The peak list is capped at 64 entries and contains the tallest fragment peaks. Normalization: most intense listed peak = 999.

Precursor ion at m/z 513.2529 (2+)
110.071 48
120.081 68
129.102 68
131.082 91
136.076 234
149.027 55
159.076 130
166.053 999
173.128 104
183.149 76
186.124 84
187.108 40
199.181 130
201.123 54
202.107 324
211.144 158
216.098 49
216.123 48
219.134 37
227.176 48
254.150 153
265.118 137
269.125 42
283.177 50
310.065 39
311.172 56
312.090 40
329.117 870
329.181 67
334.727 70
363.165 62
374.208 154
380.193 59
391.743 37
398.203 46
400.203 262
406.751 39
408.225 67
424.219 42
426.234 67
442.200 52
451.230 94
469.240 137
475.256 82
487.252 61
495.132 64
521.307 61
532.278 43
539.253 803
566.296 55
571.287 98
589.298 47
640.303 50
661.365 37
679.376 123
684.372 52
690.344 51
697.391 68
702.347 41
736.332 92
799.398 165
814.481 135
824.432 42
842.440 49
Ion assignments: 166.053 y1, 329.117 y2, 442.200 y3, 539.253 y4, 640.303 y5, 159.076 b2, 329.181 b4, 487.252 b6, 697.391 b8, 265.118 y2-CH4SO, 475.256 y4-CH4SO, 690.344 y7-CH4SO, 736.332 y7-H2O, 254.150 b3-H2O, 311.172 b4-H2O, 469.240 b6-H2O, 566.296 b7-H2O, 679.376 b8-H2O, 842.440 b9-H2O, 131.082 a2, 173.128 SL-CO internal, 183.149 PL-CO internal, 201.123 SL internal, 211.144 PL internal, 216.098 GGT internal, 374.208 PLY internal, 136.076 imm. Y
ID: ASLGGTPLYM[Oxidation] (very strong, 99%)
Theoretical neutral mass: 1024.4899 Da
Error: +1.3 ppm
Intensity explained: 64%
Backbone bonds with an ion: 7 of 9
Source protein: Alanine--glyoxylate aminotransferase (AGXT, P21549)
Taxon: Homo sapiens
Measured neutral mass: 1024.491 Da
Order not shown by the fragments: A1-S2, L3-G4

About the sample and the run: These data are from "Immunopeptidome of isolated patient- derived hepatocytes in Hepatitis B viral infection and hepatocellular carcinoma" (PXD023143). The sample was sourced from Homo sapiens. Recorded for this sample: extract: HLA-I bound peptides (immunoprecipitation). Digestion: none; peptides measured without protease treatment. Note that the data were acquired on Orbitrap Fusion Lumos with HCD fragmentation.